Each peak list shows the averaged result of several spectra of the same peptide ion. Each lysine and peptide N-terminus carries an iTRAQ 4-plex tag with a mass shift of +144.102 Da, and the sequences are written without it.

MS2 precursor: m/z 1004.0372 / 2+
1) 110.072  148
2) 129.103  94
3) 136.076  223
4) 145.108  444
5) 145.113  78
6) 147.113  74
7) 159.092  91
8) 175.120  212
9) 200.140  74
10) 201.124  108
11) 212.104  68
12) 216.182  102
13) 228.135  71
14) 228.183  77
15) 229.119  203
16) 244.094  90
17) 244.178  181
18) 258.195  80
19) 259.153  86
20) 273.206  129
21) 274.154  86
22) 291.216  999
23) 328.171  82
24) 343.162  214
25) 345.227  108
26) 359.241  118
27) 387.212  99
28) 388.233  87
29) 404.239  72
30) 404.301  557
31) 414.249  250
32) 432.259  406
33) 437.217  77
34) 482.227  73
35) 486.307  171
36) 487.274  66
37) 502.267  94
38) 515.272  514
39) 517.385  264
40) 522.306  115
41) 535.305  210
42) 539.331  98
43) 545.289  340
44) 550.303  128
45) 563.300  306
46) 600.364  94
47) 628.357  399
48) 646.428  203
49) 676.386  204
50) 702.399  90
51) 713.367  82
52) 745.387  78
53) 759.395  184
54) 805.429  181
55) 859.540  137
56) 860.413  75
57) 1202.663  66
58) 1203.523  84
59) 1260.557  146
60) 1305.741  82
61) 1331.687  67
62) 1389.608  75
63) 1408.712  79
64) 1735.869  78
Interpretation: VTSMLENNDNVEIIK
Confidence: almost certain, 99%
Competing matches: nothing close
Modified residues: only the fixed ones
Elemental formula: C80[13C]6H147N21[15N]2O29S
Calculated monoisotopic mass: 2006.0598 Da
Intensity explained: 55%
Bonds covered: 11 of 14
Ions assigned:
tag ion: 145.108
internal VE-CO: 201.124
a1: 216.182
internal VE: 229.119
internal EN: 244.094
b1: 244.178
y1-H2O: 273.206
y1: 291.216
internal NVE: 343.162
b2: 345.227
y2: 404.301
b3-H2O: 414.249
b3: 432.259
y3: 517.385
a4: 535.305
b4-H2O: 545.289
b4: 563.300
y4: 646.428
b5: 676.386
b6: 805.429
y6: 859.540
y9: 1202.663
y10: 1331.687

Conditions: Sample: Plasmodium falciparum. Fragmentation was done with HCD.